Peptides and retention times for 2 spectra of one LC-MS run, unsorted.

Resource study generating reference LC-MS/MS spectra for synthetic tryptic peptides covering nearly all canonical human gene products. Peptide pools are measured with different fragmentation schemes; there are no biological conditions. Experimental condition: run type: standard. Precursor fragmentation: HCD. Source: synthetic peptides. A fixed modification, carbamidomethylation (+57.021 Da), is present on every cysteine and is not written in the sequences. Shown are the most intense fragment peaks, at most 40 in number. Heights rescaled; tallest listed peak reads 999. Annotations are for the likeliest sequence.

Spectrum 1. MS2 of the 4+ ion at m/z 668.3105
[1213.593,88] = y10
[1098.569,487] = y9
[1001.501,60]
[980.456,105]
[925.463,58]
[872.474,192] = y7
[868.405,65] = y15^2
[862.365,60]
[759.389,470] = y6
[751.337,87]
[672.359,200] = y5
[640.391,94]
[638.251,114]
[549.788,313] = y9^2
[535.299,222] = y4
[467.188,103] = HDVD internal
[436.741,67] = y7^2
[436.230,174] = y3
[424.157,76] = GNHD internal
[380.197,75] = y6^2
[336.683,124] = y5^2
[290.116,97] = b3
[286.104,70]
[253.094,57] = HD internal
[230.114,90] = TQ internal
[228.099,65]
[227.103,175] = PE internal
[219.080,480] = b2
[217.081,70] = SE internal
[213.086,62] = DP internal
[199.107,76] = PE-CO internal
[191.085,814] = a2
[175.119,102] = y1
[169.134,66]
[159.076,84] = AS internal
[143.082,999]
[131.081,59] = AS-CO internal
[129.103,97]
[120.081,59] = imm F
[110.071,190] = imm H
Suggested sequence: SMASSETQLGNHDVDPEISHVNFR - 99%
Elution time: 33.1 minutes

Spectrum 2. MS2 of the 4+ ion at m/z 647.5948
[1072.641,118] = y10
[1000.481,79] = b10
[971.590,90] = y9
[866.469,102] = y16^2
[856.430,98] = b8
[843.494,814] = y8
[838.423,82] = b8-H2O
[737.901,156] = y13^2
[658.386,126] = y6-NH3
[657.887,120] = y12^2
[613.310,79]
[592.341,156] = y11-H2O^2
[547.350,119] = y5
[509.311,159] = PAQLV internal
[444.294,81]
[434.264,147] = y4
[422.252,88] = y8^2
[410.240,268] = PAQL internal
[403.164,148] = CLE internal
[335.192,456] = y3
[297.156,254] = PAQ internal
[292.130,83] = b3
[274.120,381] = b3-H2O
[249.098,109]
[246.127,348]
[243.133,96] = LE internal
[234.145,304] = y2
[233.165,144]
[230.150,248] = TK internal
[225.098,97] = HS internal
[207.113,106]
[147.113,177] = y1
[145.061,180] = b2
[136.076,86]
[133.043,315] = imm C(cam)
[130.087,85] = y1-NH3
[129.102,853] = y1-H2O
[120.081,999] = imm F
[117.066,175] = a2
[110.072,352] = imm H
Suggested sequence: GSFIQHSVSGLCLETKPAQLVTSK - 99%
Elution time: 38.0 minutes